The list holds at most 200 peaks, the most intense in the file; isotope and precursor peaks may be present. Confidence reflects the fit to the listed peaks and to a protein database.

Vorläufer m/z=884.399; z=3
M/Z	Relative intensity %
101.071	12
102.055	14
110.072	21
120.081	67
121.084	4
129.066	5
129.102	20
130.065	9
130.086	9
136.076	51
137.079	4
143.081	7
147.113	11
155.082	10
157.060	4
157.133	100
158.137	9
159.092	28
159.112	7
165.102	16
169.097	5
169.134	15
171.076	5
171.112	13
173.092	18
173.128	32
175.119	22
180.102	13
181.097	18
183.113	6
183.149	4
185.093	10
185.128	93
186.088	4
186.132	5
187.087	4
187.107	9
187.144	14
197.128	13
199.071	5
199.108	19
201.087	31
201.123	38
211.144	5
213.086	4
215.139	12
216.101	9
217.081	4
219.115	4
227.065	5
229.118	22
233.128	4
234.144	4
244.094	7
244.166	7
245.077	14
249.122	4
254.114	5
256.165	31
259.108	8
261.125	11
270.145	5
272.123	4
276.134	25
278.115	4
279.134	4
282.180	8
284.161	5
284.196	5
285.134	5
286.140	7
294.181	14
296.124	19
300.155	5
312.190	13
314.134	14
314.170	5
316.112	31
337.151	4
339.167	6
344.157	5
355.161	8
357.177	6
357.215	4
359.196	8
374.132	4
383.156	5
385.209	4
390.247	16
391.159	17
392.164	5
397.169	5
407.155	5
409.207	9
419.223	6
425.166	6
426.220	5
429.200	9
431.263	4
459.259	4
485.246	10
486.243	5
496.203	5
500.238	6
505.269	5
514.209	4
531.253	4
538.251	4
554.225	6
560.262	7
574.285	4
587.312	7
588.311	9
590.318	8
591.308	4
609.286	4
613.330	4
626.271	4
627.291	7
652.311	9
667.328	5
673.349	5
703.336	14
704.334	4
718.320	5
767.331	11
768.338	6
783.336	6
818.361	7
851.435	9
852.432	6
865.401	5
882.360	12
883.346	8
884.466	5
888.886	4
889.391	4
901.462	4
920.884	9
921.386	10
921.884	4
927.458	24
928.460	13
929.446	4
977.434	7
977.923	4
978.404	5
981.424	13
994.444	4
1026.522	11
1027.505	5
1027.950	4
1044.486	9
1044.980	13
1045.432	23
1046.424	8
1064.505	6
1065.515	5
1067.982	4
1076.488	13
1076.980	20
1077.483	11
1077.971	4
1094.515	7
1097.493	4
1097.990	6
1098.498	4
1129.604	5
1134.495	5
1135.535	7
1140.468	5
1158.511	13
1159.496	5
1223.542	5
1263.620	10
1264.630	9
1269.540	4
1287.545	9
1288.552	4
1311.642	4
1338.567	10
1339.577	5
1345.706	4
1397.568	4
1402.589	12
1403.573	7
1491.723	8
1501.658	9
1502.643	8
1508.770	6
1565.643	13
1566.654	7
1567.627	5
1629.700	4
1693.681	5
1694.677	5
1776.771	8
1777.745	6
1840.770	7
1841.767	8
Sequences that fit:
#1 ALAEDPTIFQYDELYDDM[Oxidation]DSKR	very high, 99%
Chemical formula: C115H171N27O43S
Calculated mass: 2650.1745 Da
Cleavages seen: 19 of 21
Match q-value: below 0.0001
Ion assignments:
ion	m/z
Imm-Q	101.071
Imm-E	102.055
Imm-F	120.081
Imm-F 13C	121.084
Imm-Y	136.076
Imm-Y 13C	137.079
a(2)	157.133
a(2) 13C	158.137
y(1)	175.119
b(2)	185.128
b(2) 13C	186.132
b(3)	256.165
internal-PTI-H2O	294.181
internal-DPT-H2O	296.124
internal-PTI	312.190
internal-DPT	314.134
internal-LAE	314.170
internal-AED	316.112
a(4)	357.215
b(4)	385.209
y(3)	390.247
internal-QYD	407.155
internal-LAED	429.200
internal-PTIF	459.259
b(5)	500.238
y(4)	505.269
y(8)-H2O^2	514.209
internal-FQYD	554.225
y(5)-CH4SO	588.311
y(5)	652.311
y(6)-CH4SO	703.336
y(6)-CH4SO 13C	704.334
y(6)	767.331
y(6) 13C	768.338
y(12)^2	783.336
y(7)-CH4SO	818.361
y(7)	882.360
y(14)-CH4SO^2	888.886
y(14)-CH4SO^2 13C	889.391
y(14)^2	920.884
y(14)^2 13C	921.386
y(14)^2 13C2	921.884
y(15)^2	977.434
y(8)-CH4SO	981.424
y(16)^2	1027.950
y(17)-CH4SO^2	1044.486
y(17)-CH4SO^2 13C	1044.980
y(8)	1045.432
y(17)-NH3^2	1067.982
y(17)^2	1076.488
y(17)^2 13C	1076.980
y(17)^2 13C2	1077.483
y(9)-CH4SO	1094.515
y(9)	1158.511
y(10)-H2O	1269.540
y(10)	1287.545
y(10) 13C	1288.552
y(11)	1402.589
y(12)	1565.643
y(12) 13C	1566.654
y(13)-CH4SO	1629.700
y(13)	1693.681
y(13) 13C	1694.677
y(14)-CH4SO	1776.771
y(14)	1840.770
y(14) 13C	1841.767

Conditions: The sample comes from Drosophila melanogaster. The peptides come from proteins digested with trypsin. The peptide ions were fragmented by HCD; the mass spectrometer was Q Exactive.